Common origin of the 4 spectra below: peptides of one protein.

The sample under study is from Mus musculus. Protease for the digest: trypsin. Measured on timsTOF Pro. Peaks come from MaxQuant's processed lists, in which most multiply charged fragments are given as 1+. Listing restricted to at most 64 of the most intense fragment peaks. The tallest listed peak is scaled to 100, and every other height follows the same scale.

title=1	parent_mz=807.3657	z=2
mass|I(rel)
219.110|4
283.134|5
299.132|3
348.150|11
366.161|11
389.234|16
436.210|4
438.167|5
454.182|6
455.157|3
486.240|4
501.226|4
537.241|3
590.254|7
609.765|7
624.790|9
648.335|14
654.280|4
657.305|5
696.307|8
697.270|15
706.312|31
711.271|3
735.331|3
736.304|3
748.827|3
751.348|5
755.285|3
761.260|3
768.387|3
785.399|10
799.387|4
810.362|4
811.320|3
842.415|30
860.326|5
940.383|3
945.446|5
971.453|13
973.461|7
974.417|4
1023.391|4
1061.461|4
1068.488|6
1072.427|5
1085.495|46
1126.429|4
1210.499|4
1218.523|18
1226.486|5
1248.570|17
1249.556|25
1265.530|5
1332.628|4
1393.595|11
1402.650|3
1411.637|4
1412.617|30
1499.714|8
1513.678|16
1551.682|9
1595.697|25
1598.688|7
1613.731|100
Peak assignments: {"y_9": 1085.495, "y_11 2+": 706.312, "y_7": 842.415, "y_10": 1248.570, "y_3": 389.234, "y_5": 648.335, "y_8": 971.453, "b_3-H2O": 348.150, "y_11-H2O": 1393.595, "b_3": 366.161, "y_6": 785.399, "y_10 2+": 624.790, "GHC[Carbamidomethyl]V internal": 454.182, "y_9-NH3": 1068.488, "y_11": 1411.637, "b_9": 1126.429, "y_8 2+": 486.240, "b_6-NH3": 755.285, "b_7-H2O": 811.320}
Candidates, best first: {"TTYYNEGHC[Carbamidomethyl]VLEK": "99%"}

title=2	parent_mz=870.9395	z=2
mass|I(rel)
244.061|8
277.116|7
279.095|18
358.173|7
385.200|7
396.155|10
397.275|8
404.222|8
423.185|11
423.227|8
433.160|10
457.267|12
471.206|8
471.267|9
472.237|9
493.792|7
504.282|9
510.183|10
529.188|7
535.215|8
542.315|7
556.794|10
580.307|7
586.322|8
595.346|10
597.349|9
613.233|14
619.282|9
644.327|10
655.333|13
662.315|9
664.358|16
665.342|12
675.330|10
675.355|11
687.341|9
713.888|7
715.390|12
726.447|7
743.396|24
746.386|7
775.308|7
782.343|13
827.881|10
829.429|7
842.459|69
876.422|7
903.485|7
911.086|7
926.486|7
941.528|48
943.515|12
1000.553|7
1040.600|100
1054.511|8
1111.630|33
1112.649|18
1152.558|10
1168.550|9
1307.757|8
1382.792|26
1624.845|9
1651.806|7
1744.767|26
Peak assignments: {"b_10": 1040.600, "b_8": 842.459, "b_9": 941.528, "b_11": 1111.630, "b_7": 743.396, "b_13 2+": 664.358, "y_7-H2O": 782.343, "y_3-H2O": 396.155, "b_6": 644.327, "b_9 2+": 471.267, "y_4": 529.188}
Candidates, best first: {"ISGEKEVVVVATDYMT": "99%"}

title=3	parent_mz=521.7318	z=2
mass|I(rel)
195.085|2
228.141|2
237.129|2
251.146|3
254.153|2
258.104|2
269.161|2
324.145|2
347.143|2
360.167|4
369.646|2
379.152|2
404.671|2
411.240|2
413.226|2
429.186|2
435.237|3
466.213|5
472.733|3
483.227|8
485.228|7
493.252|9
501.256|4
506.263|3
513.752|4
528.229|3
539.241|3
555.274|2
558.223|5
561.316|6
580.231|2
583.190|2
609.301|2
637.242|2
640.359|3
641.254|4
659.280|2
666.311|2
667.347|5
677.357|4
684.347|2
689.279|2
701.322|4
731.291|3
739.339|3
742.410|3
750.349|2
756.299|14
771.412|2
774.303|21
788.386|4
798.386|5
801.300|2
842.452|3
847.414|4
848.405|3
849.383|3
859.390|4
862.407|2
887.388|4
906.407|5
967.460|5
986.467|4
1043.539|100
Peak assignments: {"b_7": 774.303, "b_7-H2O": 756.299, "y_4": 485.228, "b_5": 558.223, "y_6": 701.322, "b_8": 887.388, "a_8": 859.390, "b_2": 195.085, "b_4": 429.186, "y_2": 269.161, "b_3-H2O": 324.145, "b_6": 659.280}
Candidates, best first: {"HGFSETDIH": "99%"}

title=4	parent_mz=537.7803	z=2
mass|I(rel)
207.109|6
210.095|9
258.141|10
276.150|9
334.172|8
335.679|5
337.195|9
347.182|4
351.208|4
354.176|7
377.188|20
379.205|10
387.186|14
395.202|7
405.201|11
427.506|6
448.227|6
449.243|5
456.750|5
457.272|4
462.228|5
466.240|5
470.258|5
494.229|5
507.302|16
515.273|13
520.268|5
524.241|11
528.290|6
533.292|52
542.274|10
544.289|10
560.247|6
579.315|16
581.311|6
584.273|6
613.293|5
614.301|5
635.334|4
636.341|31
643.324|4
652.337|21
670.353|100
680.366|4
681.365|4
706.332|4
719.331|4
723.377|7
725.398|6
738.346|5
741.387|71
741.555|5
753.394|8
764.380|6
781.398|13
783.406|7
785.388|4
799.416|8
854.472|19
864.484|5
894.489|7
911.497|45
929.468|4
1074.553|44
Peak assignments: {"y_5": 670.353, "y_6": 741.387, "y_4": 533.292, "y_8": 911.497, "precursor": 1074.553, "y_5-H2O": 652.337, "y_7": 854.472, "y_3-H2O": 387.186, "y_4-H2O": 515.273, "b_7-H2O": 781.398, "y_3": 405.201, "GLAH internal": 379.205, "y_2-H2O": 258.141, "b_5": 542.274, "y_2": 276.150, "AHK internal": 337.195, "b_7": 799.416, "b_3": 334.172, "y_6-H2O": 723.377, "HKE internal": 395.202, "y_5 2+": 335.679, "AHKE internal": 466.240}
Candidates, best first: {"YGLAHKEEK": "99%"}

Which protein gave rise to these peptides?
Epididymal-specific lipocalin-5 (Lcn5, A2AJB7).

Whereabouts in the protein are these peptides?
YGLAHKEEK (56-64), TTYYNEGHCVLEK (81-93), ISGEKEVVVVATDYMT (110-125), HGFSETDIH (167-175).

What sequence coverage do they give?
The sequence coverage is 47 of 192 residues, equal to 24%.